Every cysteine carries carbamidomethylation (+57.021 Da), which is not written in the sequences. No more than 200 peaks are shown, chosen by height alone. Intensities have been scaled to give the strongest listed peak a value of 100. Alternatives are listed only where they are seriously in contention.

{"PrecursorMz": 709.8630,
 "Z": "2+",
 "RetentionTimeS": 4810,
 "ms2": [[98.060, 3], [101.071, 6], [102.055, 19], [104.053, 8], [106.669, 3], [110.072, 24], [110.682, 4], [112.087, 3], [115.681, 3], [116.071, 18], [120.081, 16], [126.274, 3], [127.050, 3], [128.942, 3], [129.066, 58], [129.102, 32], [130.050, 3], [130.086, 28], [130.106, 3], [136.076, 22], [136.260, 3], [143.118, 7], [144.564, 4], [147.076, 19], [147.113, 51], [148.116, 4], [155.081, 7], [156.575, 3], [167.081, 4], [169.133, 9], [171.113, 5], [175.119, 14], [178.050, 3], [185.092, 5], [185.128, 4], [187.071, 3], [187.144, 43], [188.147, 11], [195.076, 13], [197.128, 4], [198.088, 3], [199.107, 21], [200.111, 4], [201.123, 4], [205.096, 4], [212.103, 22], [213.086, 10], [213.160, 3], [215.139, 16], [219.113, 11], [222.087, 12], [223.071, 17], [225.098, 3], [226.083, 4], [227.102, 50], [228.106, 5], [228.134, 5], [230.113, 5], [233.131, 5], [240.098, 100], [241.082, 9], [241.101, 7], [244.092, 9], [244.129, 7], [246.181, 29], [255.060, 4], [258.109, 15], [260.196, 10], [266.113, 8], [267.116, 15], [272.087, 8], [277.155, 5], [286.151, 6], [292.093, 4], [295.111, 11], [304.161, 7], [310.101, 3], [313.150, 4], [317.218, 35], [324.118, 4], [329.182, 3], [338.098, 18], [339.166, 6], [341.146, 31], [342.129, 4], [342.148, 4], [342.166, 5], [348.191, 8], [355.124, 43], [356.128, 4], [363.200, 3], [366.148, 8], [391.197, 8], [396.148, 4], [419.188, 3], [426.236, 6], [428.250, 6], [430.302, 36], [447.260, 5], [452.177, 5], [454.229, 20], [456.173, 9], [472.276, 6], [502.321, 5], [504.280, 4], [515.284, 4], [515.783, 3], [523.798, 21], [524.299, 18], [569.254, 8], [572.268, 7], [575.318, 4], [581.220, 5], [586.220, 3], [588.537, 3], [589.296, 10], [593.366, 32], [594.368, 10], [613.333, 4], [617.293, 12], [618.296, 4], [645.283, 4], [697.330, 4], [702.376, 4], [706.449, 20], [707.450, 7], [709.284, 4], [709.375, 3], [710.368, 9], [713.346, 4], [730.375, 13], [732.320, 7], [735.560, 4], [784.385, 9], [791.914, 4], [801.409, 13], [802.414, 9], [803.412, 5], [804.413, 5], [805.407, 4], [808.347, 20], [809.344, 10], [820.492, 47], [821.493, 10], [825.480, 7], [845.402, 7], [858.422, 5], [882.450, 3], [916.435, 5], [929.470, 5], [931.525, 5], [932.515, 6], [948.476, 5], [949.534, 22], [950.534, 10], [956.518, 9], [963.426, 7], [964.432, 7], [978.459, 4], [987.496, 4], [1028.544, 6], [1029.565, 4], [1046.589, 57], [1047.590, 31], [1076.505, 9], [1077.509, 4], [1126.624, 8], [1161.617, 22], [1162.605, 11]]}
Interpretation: EQDPENLYLAVK
Estimated confidence: 0.99
Mods: none
Formula: C63H99N15O22
Error: +1.8 ppm
Cleavages seen: 10 of 11
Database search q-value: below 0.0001
Taxon: Dicentrarchus labrax
Observed mass: 1417.711 Da
Labelled peaks:
* 101.07 = imm Q
* 102.06 = a1
* 129.10 = y1-H2O
* 130.09 = y1-NH3
* 130.11 = y1-H2O M+1
* 136.08 = imm Y
* 143.12 = AV-CO internal
* 147.11 = y1
* 148.12 = y1 M+1
* 171.11 = AV internal
* 185.09 = DP-CO internal
* 185.13 = LA internal
* 199.11 = PE-CO internal
* 200.11 = PE-CO internal M+1
* 213.09 = DP internal
* 227.10 = PE internal
* 228.11 = PE internal M+1
* 228.13 = NL internal
* 230.11 = a2
* 240.10 = b2-H2O
* 241.08 = b2-NH3
* 241.10 = b2-H2O M+1
* 244.09 = QD internal
* 246.18 = y2
* 258.11 = b2
* 277.16 = LY internal
* 317.22 = y3
* 324.12 = DPE-H2O internal
* 341.15 = QDP internal
* 342.13 = DPE internal
* 342.15 = QDP internal M+1
* 348.19 = YLA internal
* 355.12 = b3-H2O
* 356.13 = b3-H2O M+1
* 391.20 = NLY internal
* 430.30 = y4
* 447.26 = YLAV internal
* 452.18 = b4-H2O
* 454.23 = PENL internal
* 456.17 = DPEN internal
* 504.28 = NLYL internal
* 515.28 = y9-NH3++
* 515.78 = y9-NH3++ M+1
* 523.80 = y9++
* 524.30 = y9++ M+1
* 581.22 = b5-H2O
* 593.37 = y5
* 594.37 = y5 M+1
* 617.29 = PENLY internal
* 618.30 = PENLY internal M+1
* 706.45 = y6
* 707.45 = y6 M+1
* 730.38 = PENLYL internal
* 808.35 = b7-H2O
* 809.34 = b7-H2O M+1
* 820.49 = y7
* 821.49 = y7 M+1
* 931.53 = y8-H2O
* 932.52 = y8-NH3
* 949.53 = y8
* 950.53 = y8 M+1
* 1029.57 = y9-NH3
* 1046.59 = y9
* 1047.59 = y9 M+1
* 1161.62 = y10

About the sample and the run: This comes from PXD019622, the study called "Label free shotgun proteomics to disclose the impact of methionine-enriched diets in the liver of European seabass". Sample species: Dicentrarchus labrax. The sample: material: liver; time: 85 days of feeding. The protease used was trypsin. Analysis was carried out on Q Exactive.